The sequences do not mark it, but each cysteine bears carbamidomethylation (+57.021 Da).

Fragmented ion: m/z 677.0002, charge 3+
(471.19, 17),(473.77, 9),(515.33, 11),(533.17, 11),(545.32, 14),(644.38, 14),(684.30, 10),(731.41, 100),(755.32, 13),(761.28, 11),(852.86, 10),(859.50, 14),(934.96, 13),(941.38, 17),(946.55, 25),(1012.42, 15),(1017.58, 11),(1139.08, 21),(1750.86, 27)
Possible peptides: {"CSDAHAIADAASKSEINLR": 0.99}
Formula: C82H137N27O31S
Theoretical neutral mass: 2027.9695 Da
Error: +4.6 ppm
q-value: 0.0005
Observed mass: 2027.979 Da
Marked peaks: y4 (515.33); y5 +E (644.38); y6 +S (731.41); y7 +K (859.50); y8 +S (946.55); y8^2 (473.77); y9 +A (1017.58); y18^2 (934.96); b7 (755.32); b9 +AD (941.38); b9^2 (471.19); b10 +A (1012.42); b14-18^2 (684.30)

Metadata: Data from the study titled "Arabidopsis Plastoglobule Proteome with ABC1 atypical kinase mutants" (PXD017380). Species sampled: Arabidopsis thaliana. Sample conditions: strain: Col-0; time: 2.5 weeks growth; medium: soil, 16 hour photoperiod. Digestion: trypsin. Run on Q Exactive.